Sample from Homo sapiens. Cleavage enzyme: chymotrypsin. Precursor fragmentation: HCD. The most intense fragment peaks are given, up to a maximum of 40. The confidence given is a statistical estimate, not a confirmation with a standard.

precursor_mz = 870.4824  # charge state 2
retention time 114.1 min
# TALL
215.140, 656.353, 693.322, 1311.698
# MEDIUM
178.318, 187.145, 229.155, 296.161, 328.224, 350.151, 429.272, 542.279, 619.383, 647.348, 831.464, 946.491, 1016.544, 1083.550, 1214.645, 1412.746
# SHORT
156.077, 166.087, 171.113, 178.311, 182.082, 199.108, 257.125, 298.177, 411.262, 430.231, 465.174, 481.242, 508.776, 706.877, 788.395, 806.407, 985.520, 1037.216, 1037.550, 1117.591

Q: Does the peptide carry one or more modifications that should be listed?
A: None to report.

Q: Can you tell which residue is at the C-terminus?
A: Leucine or isoleucine, i.e. L/I.

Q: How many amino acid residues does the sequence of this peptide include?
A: Its length is 16 residues.

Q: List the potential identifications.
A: TIITPPTPIIPDDHPL
Estimated confidence: very high

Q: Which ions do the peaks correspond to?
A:
  229.155 y2
  481.242 y4
  693.322 y6
  806.407 y7
  1016.544 y9
  508.776 y9^2
  1117.591 y10
  1214.645 y11
  1311.698 y12
  656.353 y12^2
  1412.746 y13
  706.877 y13^2
  215.140 b2
  328.224 b3
  429.272 b4
  788.395 y7-H2O
  647.348 y12-H2O^2
  411.262 b4-H2O
  187.145 a2
  171.113 internal-TP-CO
  199.108 internal-TP
  296.161 internal-TPP
  465.174 internal-PDDH
  619.383 internal-PPTPII

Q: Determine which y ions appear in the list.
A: y2, y4, y6, y7, y9, y10, y11, y12 and y13.

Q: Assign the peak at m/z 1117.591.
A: The peak at m/z 1117.591 comes from y10, that is, the last 10 residues (TPIIPDDHPL), charge 1+.